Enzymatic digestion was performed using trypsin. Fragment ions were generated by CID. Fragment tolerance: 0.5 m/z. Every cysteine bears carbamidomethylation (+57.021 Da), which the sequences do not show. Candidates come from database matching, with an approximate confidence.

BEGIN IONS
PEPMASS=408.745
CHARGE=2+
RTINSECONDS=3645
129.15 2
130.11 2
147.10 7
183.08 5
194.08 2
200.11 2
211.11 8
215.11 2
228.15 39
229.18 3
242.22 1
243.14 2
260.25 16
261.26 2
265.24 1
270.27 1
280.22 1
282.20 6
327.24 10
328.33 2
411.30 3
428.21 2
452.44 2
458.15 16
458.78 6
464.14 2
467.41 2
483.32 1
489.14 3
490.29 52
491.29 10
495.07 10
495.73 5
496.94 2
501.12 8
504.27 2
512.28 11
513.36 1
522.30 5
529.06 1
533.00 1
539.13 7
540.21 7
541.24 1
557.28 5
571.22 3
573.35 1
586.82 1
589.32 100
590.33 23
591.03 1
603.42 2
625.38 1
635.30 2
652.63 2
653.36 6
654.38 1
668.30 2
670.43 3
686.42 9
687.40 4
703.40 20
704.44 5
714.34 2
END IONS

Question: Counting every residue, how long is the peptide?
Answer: A total of 7 residues.

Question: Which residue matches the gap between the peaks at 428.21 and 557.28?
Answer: Taking the difference yields 129.07, in agreement with glutamate (E), residue mass 129.04.

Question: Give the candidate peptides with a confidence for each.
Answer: LNVTEIK [very strong]

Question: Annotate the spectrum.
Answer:
- y1, 147.10
- a2, 200.11
- b2-NH3, 211.11
- b2, 228.15
- y2, 260.25
- b3, 327.24
- b4-NH3, 411.30
- b4, 428.21
- y4, 490.29
- y4 M+1, 491.29
- b5-NH3, 540.21
- b5-NH3 M+1, 541.24
- b5, 557.28
- y5, 589.32
- y5 M+1, 590.33
- b6-NH3, 653.36
- b6-NH3 M+1, 654.38
- b6, 670.43
- y6-NH3, 686.42
- y6-NH3 M+1, 687.40
- y6, 703.40
- y6 M+1, 704.44